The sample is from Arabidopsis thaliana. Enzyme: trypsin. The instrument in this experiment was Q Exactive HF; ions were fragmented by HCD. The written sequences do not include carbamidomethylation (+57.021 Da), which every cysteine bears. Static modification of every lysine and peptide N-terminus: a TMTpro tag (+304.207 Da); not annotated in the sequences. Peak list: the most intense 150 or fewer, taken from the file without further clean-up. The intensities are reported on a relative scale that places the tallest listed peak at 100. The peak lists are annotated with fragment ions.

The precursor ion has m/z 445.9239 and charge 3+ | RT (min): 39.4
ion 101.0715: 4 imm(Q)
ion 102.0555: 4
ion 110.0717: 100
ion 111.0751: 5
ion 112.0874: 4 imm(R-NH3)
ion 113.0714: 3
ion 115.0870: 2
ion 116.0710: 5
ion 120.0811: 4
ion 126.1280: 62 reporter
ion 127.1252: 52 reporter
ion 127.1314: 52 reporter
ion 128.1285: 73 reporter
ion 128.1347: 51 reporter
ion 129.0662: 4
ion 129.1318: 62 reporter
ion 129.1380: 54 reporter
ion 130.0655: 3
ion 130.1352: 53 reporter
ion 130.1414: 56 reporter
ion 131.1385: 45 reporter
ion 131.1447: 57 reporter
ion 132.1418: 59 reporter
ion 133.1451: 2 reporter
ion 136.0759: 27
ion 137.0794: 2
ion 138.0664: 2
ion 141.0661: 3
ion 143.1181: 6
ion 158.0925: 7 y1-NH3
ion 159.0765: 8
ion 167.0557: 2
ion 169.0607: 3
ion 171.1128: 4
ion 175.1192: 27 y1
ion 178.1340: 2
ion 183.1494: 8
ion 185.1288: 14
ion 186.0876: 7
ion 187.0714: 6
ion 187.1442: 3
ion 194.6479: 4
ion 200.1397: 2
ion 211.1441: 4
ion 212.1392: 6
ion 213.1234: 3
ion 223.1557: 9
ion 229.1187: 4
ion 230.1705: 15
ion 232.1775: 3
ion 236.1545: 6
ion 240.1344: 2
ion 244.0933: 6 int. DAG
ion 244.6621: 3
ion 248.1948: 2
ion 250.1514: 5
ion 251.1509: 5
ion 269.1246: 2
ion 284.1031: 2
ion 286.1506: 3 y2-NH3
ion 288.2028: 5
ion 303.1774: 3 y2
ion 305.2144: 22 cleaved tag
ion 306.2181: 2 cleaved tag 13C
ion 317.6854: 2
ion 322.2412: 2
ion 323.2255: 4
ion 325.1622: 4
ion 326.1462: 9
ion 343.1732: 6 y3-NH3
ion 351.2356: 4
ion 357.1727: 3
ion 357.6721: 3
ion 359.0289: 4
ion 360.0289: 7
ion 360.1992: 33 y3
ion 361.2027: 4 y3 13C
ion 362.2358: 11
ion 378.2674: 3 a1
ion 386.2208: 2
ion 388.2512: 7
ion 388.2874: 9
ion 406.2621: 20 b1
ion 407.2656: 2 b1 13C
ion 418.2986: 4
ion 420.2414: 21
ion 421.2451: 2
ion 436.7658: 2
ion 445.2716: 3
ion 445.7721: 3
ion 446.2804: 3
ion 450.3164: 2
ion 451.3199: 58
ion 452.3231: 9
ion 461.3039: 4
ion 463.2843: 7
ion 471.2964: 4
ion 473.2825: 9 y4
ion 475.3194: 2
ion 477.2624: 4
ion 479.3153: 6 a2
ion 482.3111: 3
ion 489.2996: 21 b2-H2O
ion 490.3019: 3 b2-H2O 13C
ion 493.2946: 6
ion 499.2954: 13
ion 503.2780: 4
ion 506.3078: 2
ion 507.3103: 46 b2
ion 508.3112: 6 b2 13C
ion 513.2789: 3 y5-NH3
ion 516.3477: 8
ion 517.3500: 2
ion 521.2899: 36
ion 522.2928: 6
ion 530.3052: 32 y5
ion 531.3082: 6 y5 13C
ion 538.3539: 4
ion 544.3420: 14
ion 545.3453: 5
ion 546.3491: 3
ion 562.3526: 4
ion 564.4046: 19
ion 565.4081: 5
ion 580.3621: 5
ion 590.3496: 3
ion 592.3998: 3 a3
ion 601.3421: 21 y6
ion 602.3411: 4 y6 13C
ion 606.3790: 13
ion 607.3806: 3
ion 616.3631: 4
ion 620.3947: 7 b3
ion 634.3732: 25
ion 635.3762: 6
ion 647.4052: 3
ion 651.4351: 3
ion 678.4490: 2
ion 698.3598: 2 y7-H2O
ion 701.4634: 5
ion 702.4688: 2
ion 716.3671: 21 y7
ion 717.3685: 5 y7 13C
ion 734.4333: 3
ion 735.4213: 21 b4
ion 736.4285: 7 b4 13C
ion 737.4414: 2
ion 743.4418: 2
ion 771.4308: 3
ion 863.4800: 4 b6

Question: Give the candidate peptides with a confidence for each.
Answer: TTIDAGLGQR (prob. 0.99)

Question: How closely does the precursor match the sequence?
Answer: By calculation the m/z is 445.9232, which means an error of +1.5 ppm.